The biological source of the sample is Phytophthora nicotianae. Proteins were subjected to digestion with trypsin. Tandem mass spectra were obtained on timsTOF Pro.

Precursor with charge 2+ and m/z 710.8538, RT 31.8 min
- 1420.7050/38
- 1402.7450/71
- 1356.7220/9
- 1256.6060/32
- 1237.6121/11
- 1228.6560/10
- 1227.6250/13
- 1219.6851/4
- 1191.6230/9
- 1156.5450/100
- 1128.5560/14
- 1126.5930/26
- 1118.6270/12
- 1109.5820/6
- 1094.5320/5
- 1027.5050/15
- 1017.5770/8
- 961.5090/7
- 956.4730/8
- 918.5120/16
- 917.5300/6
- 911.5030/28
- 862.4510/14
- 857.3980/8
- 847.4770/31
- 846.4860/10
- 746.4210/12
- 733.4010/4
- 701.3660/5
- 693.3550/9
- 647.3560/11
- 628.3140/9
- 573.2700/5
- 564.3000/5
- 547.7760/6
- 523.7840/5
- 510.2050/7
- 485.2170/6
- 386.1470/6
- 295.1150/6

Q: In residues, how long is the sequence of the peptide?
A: The peptide has 12 residues.

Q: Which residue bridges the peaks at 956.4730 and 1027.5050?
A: The residue matching the gap of 71.0320 is alanine (A), residue mass 71.0371.

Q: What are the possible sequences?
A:
1. FM[Oxidation]SQPLHVAEVF, 0.99

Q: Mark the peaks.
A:
- y5, 564.3000
- y6, 701.3660
- y8, 911.5030
- y10, 1126.5930
- b2, 295.1150
- b4, 510.2050
- b7, 857.3980
- b8, 956.4730
- b9, 1027.5050
- b10, 1156.5450
- b11++, 628.3140
- y10-NH3, 1109.5820
- y11-NH3, 1256.6060
- b11-CH4SO, 1191.6230
- b11-H2O, 1237.6121
- a10, 1128.5560
- precursor, 1420.7050
- internal-PLHVAE, 647.3560

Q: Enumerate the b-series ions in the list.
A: b2, b4, b7, b8, b9, b10 and b11.